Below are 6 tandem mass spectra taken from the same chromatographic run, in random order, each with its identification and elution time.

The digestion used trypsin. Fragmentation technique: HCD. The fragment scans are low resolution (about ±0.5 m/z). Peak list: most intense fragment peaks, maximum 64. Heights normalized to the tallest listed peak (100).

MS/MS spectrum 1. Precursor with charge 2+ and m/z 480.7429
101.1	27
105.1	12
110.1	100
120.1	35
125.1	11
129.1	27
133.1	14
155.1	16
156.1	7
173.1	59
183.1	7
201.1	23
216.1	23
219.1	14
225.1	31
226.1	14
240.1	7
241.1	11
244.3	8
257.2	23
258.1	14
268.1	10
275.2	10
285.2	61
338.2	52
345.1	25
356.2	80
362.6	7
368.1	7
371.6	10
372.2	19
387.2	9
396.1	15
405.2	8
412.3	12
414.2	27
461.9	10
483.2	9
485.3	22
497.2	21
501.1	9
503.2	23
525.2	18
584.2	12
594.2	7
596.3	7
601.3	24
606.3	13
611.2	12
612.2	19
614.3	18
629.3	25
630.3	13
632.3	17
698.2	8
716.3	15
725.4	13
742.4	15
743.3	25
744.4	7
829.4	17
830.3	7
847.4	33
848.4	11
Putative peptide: LSQEFHSL
Match confidence: 99%
What each peak is:
imm H: 110.1
imm F: 120.1
a2+: 173.1
b2-H2O+: 183.1
b2+: 201.1
y2+: 219.1
y3-H2O+: 338.2
y3+: 356.2
y4-H2O+: 485.3
y4+: 503.2
y5-H2O+: 614.3
y5+: 632.3
b6-NH3+: 725.4
b6+: 742.4
y6-NH3+: 743.3
y6-NH3+ iso1: 744.4
b7+: 829.4
y7+: 847.4
y7+ iso1: 848.4
RT: 41.8 min

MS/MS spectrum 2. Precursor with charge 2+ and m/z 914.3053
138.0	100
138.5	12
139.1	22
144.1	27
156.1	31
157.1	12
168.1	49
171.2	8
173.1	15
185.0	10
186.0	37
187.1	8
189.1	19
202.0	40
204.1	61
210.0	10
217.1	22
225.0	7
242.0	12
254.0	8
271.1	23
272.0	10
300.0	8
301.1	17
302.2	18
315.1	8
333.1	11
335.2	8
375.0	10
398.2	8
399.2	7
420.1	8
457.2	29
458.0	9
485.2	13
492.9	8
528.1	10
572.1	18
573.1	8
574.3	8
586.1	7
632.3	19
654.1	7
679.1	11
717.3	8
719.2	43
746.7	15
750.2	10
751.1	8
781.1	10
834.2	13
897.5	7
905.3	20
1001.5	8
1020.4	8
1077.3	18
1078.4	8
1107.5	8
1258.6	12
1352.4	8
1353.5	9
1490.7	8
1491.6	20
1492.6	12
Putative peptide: SEDGSDC(cam)GDADFDWDH
Match confidence: 99%
What each peak is:
y1-H2O+: 138.0
y1+: 156.1
a2+: 189.1
b2+: 217.1
y2-NH3+: 254.0
y2+: 271.1
b3-NH3+: 315.1
y3+: 457.2
y3+ iso1: 458.0
y4+: 572.1
y5+: 719.2
y6+: 834.2
y8+: 1020.4
y9+: 1077.3
y9+ iso1: 1078.4
y11+: 1352.4
b13-H2O+: 1353.5
RT: 44.1 min

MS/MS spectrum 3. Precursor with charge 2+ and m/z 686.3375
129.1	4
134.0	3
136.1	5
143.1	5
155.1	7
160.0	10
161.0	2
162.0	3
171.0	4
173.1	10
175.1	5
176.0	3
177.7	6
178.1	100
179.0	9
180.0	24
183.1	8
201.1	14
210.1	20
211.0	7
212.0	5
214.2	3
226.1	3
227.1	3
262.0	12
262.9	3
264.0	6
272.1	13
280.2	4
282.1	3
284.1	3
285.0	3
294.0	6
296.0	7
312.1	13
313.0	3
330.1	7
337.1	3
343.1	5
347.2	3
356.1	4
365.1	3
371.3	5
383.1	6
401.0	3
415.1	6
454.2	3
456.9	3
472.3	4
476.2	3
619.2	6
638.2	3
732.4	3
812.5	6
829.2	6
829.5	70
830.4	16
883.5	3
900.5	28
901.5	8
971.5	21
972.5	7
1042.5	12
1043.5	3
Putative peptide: EAEAAAPLC(cam)VNAR
Match confidence: 99%
What each peak is:
a2+: 173.1
y1+: 175.1
b2-H2O+: 183.1
b2+: 201.1
b3-H2O+: 312.1
b3+: 330.1
y3-NH3+: 343.1
b4-H2O+: 383.1
b5-H2O+: 454.2
b5+: 472.3
y5+: 619.2
y6+: 732.4
y7-NH3+: 812.5
y7+: 829.5
y7+ iso1: 830.4
y8-NH3+: 883.5
y8+: 900.5
y8+ iso1: 901.5
y9+: 971.5
y9+ iso1: 972.5
y10+: 1042.5
y10+ iso1: 1043.5
RT: 38.1 min

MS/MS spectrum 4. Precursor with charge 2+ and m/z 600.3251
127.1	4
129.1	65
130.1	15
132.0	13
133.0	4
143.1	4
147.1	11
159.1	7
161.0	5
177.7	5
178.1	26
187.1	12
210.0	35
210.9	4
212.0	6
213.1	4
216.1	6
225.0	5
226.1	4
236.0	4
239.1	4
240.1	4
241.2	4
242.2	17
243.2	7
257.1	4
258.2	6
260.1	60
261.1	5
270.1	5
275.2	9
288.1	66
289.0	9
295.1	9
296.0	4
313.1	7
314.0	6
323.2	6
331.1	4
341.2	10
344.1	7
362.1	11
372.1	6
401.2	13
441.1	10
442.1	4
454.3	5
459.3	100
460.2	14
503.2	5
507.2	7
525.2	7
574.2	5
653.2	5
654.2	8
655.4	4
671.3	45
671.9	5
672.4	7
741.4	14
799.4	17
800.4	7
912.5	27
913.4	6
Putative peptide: TWLKPDPSQK
Match confidence: 99%
What each peak is:
y1-H2O+: 129.1
y1+: 147.1
imm W: 159.1
y2-H2O+: 257.1
y2-NH3+: 258.2
a2+: 260.1
b2-H2O+: 270.1
y2+: 275.2
b2+: 288.1
y3-H2O+: 344.1
y3+: 362.1
b3+: 401.2
y4+: 459.3
y4+ iso1: 460.2
y5+: 574.2
y6+: 671.3
b6+: 741.4
y7+: 799.4
y7+ iso1: 800.4
y8+: 912.5
y8+ iso1: 913.4
RT: 33.2 min

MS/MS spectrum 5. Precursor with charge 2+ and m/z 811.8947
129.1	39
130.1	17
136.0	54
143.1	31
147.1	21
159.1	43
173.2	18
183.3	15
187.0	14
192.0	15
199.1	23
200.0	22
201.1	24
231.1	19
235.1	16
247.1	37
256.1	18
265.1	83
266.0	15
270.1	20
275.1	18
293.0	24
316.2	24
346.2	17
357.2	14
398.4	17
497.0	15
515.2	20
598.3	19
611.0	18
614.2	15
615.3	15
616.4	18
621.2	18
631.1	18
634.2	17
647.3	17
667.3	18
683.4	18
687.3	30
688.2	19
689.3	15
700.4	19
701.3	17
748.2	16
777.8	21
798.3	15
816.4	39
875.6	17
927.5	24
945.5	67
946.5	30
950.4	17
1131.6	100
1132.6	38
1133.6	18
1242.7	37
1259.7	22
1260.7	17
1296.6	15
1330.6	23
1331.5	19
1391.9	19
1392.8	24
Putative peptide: EYAQWEEATRNLL
Match confidence: 99%
What each peak is:
imm Y: 136.0
imm W: 159.1
a2+: 265.1
b2-H2O+: 275.1
b2+: 293.0
b3-H2O+: 346.2
y4+: 515.2
y5-H2O+: 598.3
y5+: 616.4
y6+: 687.3
y7+: 816.4
y8+: 945.5
y8+ iso1: 946.5
y9+: 1131.6
y9+ iso1: 1132.6
y10+: 1259.7
y10+ iso1: 1260.7
y11+: 1330.6
y11+ iso1: 1331.5
RT: 67.8 min

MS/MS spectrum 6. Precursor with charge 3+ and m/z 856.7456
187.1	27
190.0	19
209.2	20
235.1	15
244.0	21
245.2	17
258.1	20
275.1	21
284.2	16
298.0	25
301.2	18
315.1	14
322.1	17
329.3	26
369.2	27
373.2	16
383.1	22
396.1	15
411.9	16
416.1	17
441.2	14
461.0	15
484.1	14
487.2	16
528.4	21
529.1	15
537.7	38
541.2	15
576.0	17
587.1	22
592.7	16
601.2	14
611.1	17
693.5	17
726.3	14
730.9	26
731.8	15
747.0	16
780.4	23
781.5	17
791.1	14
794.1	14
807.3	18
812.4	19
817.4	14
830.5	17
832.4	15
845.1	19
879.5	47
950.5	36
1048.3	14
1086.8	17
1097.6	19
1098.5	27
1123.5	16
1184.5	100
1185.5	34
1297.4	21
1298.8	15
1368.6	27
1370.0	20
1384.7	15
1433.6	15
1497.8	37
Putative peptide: EADVNEEGVQEALSFAVSEFNKR
Match confidence: 99%
What each peak is:
y3++: 209.2
b3-H2O+: 298.0
b5+: 529.1
y15+++: 576.0
b11++: 601.2
y6+: 780.4
y7+: 879.5
y8+: 950.5
y9+: 1097.6
y10+: 1184.5
y10+ iso1: 1185.5
y12+: 1368.6
b13+: 1384.7
y13+: 1497.8
RT: 86.5 min